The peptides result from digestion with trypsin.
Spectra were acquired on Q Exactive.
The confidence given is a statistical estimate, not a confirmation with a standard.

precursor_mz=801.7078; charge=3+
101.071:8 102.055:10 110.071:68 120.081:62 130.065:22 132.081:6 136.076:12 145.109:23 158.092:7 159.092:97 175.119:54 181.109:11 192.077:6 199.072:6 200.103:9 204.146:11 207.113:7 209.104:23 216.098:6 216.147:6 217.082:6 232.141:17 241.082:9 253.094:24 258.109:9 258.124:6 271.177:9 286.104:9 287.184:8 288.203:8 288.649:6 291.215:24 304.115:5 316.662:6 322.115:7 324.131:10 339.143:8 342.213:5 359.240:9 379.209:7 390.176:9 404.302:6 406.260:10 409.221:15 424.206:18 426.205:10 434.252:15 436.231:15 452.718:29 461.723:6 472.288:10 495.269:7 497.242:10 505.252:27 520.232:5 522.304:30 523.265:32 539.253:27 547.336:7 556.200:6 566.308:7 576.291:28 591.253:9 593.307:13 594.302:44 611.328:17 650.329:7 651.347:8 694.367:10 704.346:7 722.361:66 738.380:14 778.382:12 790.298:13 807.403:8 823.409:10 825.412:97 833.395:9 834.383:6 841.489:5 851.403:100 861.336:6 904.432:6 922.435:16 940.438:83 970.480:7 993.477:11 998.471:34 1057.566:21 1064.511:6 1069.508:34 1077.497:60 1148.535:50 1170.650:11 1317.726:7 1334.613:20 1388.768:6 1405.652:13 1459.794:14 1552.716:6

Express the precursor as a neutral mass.
Evaluating 3 × (m/z − 1.00728) gives 2402.102 Da.

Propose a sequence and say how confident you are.
[iTRAQ4plex]-SFGSAQEFAWAHDSSEYAIR - very strong, 99%

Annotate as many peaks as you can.
101.07: imm Q; 102.06: imm E; 110.07: imm H; 120.08: imm F; 136.08: imm Y; 145.11: tag ion; 158.09: y(1)-NH3; 159.09: imm W; 175.12: y(1); 181.11: internal AH-CO; 199.07: internal SE-H2O; 200.10: internal AQ; 204.15: a(1); 209.10: internal AH; 216.10: internal GSA; 217.08: internal SE; 232.14: b(1); 253.09: internal HD; 258.11: internal QE; 258.12: internal AW; 271.18: y(2)-NH3; 286.10: internal SSE-H2O; 288.20: y(2); 304.12: internal SSE; 324.13: internal AHD; 342.21: y(3)-NH3; 359.24: y(3); 379.21: b(2); 436.23: b(3); 495.27: a(4); 505.25: b(4)-H2O; 522.30: y(4); 523.27: b(4); 539.25: y(9) 2+; 566.31: a(5); 576.29: b(5)-H2O; 594.30: b(5); 651.35: y(5); 694.37: a(6); 704.35: b(6)-H2O; 722.36: b(6); 738.38: y(6); 807.40: y(7)-H2O; 823.41: a(7); 825.41: y(7); 833.40: b(7)-H2O; 834.38: b(7)-NH3; 851.40: b(7); 922.44: y(8)-H2O; 940.44: y(8); 970.48: a(8); 998.47: b(8); 1069.51: b(9); 1077.50: y(9); 1148.54: y(10); 1334.61: y(11); 1405.65: y(12); 1552.72: y(13)

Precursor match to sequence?
The deviation from the calculated m/z of 801.7089 is -1.4 ppm.

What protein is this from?
Coatomer subunit beta' (Copb2, O55029), residues 387 to 406.

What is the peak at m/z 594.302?
You are looking at b(5) at m/z 594.302, which corresponds to the first 5 residues (SFGSA), charge 1+.